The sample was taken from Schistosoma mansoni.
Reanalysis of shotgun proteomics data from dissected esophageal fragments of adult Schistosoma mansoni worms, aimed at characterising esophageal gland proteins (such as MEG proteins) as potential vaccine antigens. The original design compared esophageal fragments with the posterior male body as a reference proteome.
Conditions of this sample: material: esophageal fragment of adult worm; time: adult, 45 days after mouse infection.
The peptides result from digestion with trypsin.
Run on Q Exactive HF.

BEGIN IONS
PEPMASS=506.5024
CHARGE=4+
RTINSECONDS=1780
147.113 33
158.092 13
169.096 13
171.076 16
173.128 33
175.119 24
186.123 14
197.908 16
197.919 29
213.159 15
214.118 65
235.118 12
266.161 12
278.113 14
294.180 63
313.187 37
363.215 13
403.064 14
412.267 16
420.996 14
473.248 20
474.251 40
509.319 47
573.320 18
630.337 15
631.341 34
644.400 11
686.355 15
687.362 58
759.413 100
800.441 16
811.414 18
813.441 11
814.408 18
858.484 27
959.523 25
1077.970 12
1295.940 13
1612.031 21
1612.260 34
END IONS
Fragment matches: y1 at 147.113 | y3 at 412.267 | y4 at 509.319 | y6 at 759.413 | y7 at 858.484 | y8 at 959.523 | b2 at 214.118 | b3 at 313.187 | a2 at 186.123 | internal PHK at 363.215
Hits:
1) VNVYNSDNASTVYSPHKK	very likely, 90%
Modified residues: none; Calculated monoisotopic mass: 2021.9807 Da; Precursor mass error: -0.1 ppm; Intensity explained: 37%